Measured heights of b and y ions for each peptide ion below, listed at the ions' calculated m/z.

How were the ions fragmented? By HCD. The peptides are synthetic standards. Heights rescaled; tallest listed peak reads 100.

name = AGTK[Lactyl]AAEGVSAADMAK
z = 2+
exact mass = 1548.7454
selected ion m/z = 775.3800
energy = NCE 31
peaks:
1049.493 100 y_11
849.413 85 y_9
1120.530 70 y_12
693.324 59 y_7
978.456 58 y_10
430.230 47 b_4
501.267 41 b_5
758.368 41 b_8
147.113 35 y_1
464.217 35 y_4
218.150 32 y_2
349.190 31 y_3
230.114 24 b_3
792.392 24 y_8
606.292 15 y_6
129.066 14 b_2
572.304 12 b_6
429.222 11 b_9^2
1478.716 3 y_15
739.861 2 y_15^2
601.288 2 b_13^2
1332.610 2 b_14
END

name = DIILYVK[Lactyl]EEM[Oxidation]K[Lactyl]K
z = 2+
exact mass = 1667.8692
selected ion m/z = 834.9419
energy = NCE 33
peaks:
342.202 100 b_3
229.118 95 b_2
952.466 53 y_6
1214.597 53 y_8
1051.534 47 y_7
752.349 32 y_5
147.113 31 y_1
1327.681 25 y_9
455.286 24 b_4
494.264 19 y_3
347.229 19 y_2
623.307 15 y_4
618.350 8 b_5
END

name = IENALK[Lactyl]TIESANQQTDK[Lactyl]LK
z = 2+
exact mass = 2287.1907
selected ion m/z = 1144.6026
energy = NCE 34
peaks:
1547.791 100 y_13
1333.659 82 y_11
428.214 76 b_4
1204.617 73 y_10
1446.743 54 y_12
676.388 49 y_5
1046.548 43 y_8
357.177 39 b_3
460.313 33 y_3
1747.907 31 y_14
243.134 31 b_2
804.446 25 y_6
1117.585 21 y_9
741.414 19 b_6
575.340 19 y_4
541.298 17 b_5
147.113 17 y_1
842.462 12 b_7
END

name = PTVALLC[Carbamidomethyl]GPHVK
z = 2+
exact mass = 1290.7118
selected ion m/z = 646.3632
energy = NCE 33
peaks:
994.550 100 y_9
810.429 68 y_7
1093.619 59 y_10
923.513 57 y_8
199.108 53 b_2
697.345 51 y_6
369.213 46 b_4
1194.666 42 y_11
298.176 30 b_3
537.314 29 y_5
147.113 23 y_1
480.293 16 y_4
482.297 13 b_5
246.181 7 y_2
523.776 6 b_10^2
383.240 5 y_3
497.779 4 y_9^2
597.837 4 y_11^2
1046.545 4 b_10
595.381 3 b_6
462.260 3 y_8^2
END

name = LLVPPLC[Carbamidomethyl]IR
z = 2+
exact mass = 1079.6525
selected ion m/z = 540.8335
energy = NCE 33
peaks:
755.423 100 y_6
378.215 74 y_6^2
227.175 56 b_2
658.370 39 y_5
854.492 18 y_7
329.689 17 y_5^2
561.318 4 y_4
175.119 3 y_1
326.244 3 b_3
448.234 3 y_3
288.203 1 y_2
967.576 1 y_8
END

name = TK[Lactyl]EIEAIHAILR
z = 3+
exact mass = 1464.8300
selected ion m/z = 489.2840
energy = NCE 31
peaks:
609.383 100 y_5
472.324 94 y_4
305.195 77 y_5^2
302.171 76 b_2
582.840 51 y_10^2
518.319 50 y_9^2
175.119 49 y_1
922.547 43 y_8
793.504 41 y_7
461.777 38 y_8^2
431.214 33 b_3
397.256 33 y_7^2
722.467 30 y_6
288.203 30 y_2
401.287 22 y_3
361.737 19 y_6^2
682.898 18 y_11^2
673.340 10 b_5
744.377 8 b_6
544.298 5 b_4
1035.631 4 y_9
646.366 3 b_11^2
533.282 2 b_9^2
497.764 2 b_8^2
857.461 2 b_7
1164.674 1 y_10
END

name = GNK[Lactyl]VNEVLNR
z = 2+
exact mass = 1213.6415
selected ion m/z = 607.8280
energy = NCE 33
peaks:
744.400 100 y_6
843.468 65 y_7
372.188 63 b_3
402.246 19 y_3
501.314 19 y_4
175.119 17 y_1
630.357 14 y_5
289.162 11 y_2
1043.584 11 y_8
172.072 6 b_2
522.296 3 y_8^2
471.256 2 b_4
END

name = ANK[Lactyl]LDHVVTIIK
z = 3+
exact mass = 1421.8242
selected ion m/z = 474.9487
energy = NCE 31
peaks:
147.113 100 y_1
619.379 66 y_10^2
260.197 60 y_2
573.397 42 y_5
186.087 41 b_2
519.321 37 y_9^2
676.401 34 y_11^2
462.779 33 y_8^2
474.329 28 y_4
405.266 23 y_7^2
386.203 23 b_3
672.465 19 y_6
376.190 11 b_6^2
924.551 11 y_8
809.524 9 y_7
751.373 8 b_6
373.281 8 y_3
1037.635 7 y_9
187.144 7 y_3^2
850.442 5 b_7
1050.558 3 b_9
949.510 3 b_8
525.783 2 b_9^2
425.725 2 b_7^2
614.314 2 b_5
582.325 1 b_10^2
1163.642 1 b_10
499.287 1 b_4
336.736 1 y_6^2
237.668 1 y_4^2
END

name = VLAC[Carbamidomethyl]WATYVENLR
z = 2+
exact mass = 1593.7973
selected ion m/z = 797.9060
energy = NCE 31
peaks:
213.160 100 b_2
175.119 91 y_1
965.505 72 y_8
1151.584 68 y_9
630.357 61 y_5
894.468 50 y_7
793.420 45 y_6
284.197 44 b_3
1382.652 37 y_11
531.289 30 y_4
402.246 19 y_3
802.392 17 b_7
701.344 13 b_6
483.256 10 y_8^2
397.214 10 y_6^2
965.455 7 b_8
1311.615 4 y_10
1064.523 2 b_9
END

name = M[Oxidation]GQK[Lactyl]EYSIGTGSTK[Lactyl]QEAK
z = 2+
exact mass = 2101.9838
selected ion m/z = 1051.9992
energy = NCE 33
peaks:
1078.537 100 y_10
333.123 65 b_3
920.468 63 y_8
1278.654 40 y_12
1191.622 33 y_11
675.367 30 y_5
533.239 28 b_4
1021.516 25 y_9
475.251 25 y_4
1441.717 24 y_13
1570.760 23 y_14
218.150 19 y_2
863.447 19 y_7
147.113 16 y_1
662.281 14 b_5
776.415 14 y_6
205.064 13 b_2
347.193 13 y_3
END